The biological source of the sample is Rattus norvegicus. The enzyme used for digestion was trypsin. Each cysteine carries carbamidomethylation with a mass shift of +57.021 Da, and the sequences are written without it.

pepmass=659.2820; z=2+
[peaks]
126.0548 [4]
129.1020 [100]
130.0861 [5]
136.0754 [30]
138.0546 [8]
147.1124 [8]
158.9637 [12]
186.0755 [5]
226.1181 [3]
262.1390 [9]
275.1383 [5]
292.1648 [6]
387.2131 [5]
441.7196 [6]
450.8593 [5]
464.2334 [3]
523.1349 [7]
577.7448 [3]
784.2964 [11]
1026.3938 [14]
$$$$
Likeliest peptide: YKNQCCTTDK
Conf.: 99%
Mods: only the fixed ones; Formula: C52H84N16O20S2; Calculated monoisotopic mass: 1316.5489 Da; Error: +0.4 ppm; Matched intensity: 78%; Bond coverage: 6 of 9; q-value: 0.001; Protein's organism: Rattus norvegicus; Residues the ladder does not order: N3-Q4
Explained peaks:
129.1020 y1-H2O
130.0861 y1-NH3
136.0754 immonium Y
147.1124 y1
262.1390 y2
275.1383 b2-NH3
292.1648 b2
464.2334 y4
577.7448 y9++
784.2964 y6
1026.3938 y8